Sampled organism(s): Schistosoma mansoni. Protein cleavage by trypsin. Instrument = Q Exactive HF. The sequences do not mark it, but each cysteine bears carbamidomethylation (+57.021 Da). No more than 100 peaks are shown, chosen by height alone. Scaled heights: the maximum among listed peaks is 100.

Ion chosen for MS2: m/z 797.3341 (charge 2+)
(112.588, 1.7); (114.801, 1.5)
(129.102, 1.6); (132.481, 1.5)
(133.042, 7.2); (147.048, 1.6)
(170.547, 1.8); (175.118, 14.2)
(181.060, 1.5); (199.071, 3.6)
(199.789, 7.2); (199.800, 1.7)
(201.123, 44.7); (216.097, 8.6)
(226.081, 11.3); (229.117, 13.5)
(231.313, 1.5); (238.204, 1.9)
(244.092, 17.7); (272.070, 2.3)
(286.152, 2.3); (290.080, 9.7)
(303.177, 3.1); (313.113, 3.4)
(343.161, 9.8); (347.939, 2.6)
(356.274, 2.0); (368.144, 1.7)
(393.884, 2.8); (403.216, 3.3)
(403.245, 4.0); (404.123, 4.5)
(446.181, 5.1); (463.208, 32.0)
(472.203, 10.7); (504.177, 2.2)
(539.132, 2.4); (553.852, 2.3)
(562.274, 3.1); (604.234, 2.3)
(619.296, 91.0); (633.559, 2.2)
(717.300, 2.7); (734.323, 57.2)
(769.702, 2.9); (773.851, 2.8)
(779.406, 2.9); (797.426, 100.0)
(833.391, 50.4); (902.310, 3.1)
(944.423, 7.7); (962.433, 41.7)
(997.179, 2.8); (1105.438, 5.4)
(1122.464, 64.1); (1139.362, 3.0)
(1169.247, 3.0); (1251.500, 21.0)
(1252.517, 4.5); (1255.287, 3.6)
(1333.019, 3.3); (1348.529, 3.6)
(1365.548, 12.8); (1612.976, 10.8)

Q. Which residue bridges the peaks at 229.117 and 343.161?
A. The gap amounts to 114.044; the matching residue is asparagine (N) at residue mass 114.043.

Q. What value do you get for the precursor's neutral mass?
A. By the relation M = (m/z − 1.00728) × 2, M is 1592.654 Da.

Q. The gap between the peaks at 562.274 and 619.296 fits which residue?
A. The match is glycine (G): gap 57.022, residue mass 57.021.

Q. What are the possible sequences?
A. DINECEVDGVCQR
Confidence: firm

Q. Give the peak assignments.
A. 619.296 -> y5 | 1122.464 -> y9 | 734.323 -> y6 | 833.391 -> y7 | 201.123 -> a2 | 962.433 -> y8 | 463.208 -> y3 | 1251.500 -> y10 | 244.092 -> NE internal | 175.118 -> y1 | 229.117 -> b2 | 1365.548 -> y11 | 226.081 -> NE-H2O internal | 472.203 -> b4 | 343.161 -> b3 | 290.080 -> EC internal | 216.097 -> NE-CO internal | 944.423 -> y8-H2O | 133.042 -> immonium C(cam) | 1105.438 -> y9-NH3 | 446.181 -> y3-NH3 | 404.123 -> NEC internal | 1348.529 -> y11-NH3 | 303.177 -> y2 | 562.274 -> y4 | 717.300 -> y6-NH3 | 272.070 -> EC-H2O internal | 286.152 -> y2-NH3 | 504.177 -> CEVD internal